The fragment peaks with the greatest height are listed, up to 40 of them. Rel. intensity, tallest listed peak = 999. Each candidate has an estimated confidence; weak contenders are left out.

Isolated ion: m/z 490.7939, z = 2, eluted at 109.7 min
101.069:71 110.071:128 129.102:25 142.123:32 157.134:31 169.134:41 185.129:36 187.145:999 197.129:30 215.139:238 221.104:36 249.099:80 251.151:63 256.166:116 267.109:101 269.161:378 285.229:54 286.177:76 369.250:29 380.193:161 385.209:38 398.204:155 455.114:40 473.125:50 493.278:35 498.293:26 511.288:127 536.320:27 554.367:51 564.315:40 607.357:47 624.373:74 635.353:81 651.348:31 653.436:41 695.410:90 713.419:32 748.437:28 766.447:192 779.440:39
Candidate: TLAAIIEHL
Chance of being right: 0.99
Modified residues: none | Explained intensity: 80% | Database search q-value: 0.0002 | Protein match: Arf-GAP with Rho-GAP domain, ANK repeat and PH domain-containing protein 2 (ARAP2, Q8WZ64) | Location: 1239-1247 | Order not fixed by the main ion series: T1-L2, H8-L9
Peak identities:
- 187.15: a2
- 269.16: y2
- 215.14: b2
- 766.45: y7
- 380.19: y3-H2O
- 398.20: y3
- 110.07: imm(H)
- 511.29: y4
- 256.17: internal-LAA
- 267.11: internal-EH
- 695.41: y6
- 249.10: internal-EH-H2O
- 286.18: b3
- 624.37: y5
- 251.15: y2-H2O
- 185.13: internal-LA
- 493.28: y4-H2O
- 157.13: internal-LA-CO
- 197.13: b2-H2O
- 369.25: internal-LAAI
- 748.44: y7-H2O

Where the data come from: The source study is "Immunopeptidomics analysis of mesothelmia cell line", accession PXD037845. The sample was obtained from Homo sapiens. Take into account that no protease digestion was applied to these peptides. For these measurements the instrument was Orbitrap Fusion.